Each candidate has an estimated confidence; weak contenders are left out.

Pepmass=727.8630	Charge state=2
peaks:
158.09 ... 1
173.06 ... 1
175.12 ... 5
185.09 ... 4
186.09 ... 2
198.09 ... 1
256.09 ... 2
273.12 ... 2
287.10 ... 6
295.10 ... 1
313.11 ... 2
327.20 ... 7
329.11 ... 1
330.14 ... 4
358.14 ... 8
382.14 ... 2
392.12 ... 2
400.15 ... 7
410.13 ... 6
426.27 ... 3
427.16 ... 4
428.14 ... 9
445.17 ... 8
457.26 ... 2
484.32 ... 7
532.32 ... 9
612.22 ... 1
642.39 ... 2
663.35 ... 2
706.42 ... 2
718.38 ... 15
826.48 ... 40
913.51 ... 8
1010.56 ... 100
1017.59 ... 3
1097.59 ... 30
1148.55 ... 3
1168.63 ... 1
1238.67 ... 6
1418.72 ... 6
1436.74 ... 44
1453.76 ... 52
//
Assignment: GDNASPSPSGTPLVR
ID confidence: secure
Modified residues: none | Molecular formula: C60H99N19O23 | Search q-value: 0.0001 | Order taken from the database: G1-D2, P8-S9, G10-T11, P12-V14
What each peak is:
y1-17 158.09
b2 173.06
y1 175.12
SP internal 185.09
NA internal 186.09
NAS internal 273.12
b3 287.10
a4 330.14
b4 358.14
b5-18 427.16
b5-17 428.14
b5 445.17
y9^2 457.26
y4 484.32
b7-17 612.22
y6 642.39
y8 826.48
y9 913.51
y10 1010.56
y11 1097.59
y12 1168.63

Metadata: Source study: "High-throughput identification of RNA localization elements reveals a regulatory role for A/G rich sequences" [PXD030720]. Organism of origin: Mus musculus. Sample conditions: material: RNA pull-down eluate from differentiated neuronal cell lysate; extract: desthiobiotinylated RNA affinity purification. The protease used was trypsin. Instrument | Q Exactive HF. Fragments with a clear isotope pattern were recalculated as singly charged ions.